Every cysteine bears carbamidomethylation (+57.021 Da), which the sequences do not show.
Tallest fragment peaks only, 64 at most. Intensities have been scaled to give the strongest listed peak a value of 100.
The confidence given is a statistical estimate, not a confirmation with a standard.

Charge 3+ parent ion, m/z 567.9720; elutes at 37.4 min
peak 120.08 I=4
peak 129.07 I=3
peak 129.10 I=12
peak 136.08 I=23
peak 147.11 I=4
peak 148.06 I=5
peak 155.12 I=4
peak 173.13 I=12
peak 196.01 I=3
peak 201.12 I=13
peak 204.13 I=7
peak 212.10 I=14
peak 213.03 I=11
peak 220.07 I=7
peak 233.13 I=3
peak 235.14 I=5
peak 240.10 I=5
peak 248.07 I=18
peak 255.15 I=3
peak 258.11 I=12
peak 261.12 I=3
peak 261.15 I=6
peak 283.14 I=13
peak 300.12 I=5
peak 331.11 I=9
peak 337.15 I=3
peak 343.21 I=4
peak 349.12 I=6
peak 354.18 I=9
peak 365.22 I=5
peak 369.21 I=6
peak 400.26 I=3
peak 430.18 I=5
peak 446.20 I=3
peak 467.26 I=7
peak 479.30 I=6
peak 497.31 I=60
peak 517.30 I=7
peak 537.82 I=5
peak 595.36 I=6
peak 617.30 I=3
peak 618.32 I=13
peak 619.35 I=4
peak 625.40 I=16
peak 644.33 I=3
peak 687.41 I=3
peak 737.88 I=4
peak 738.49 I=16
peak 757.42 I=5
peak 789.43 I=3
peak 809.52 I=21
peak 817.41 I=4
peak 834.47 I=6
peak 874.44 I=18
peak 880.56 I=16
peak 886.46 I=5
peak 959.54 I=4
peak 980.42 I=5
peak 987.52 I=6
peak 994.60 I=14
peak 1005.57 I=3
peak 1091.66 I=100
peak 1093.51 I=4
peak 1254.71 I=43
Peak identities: 129.10 y1-H2O | 136.08 immonium Y | 147.11 y1 | 173.13 TV-CO internal | 201.12 TV internal | 204.13 y2 | 212.10 PN internal | 220.07 a2 | 233.13 YP-CO internal | 248.07 b2 | 261.12 YP internal | 283.14 PNA internal | 331.11 b3-H2O | 349.12 b3 | 354.18 PNAA internal | 400.26 y4 | 430.18 b4-H2O | 446.20 YPNA internal | 467.26 PNAAL internal | 497.31 y5 | 537.82 y11-NH3^2 | 595.36 PNAALK internal | 619.35 y12-NH3^2 | 625.40 y6 | 738.49 y7 | 809.52 y8 | 880.56 y9 | 994.60 y10 | 1091.66 y11 | 1254.71 y12
Interpretation: SCTVYPNAALKPPVGK
Estimated confidence: 0.99
PTMs: only the fixed ones | Error: +1.3 ppm | Cleavages seen: 13 of 15

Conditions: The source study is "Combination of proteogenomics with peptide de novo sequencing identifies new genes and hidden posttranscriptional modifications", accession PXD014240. Derived from Sordaria macrospora. Recorded for this sample: strain: R19027 (wild type); genotype: wild type; genome: PRJNA391581; material: mycelium; time: 7 days; medium: BMM liquid medium; method: trypsin digestion, pH 8. Protease for the digest: trypsin.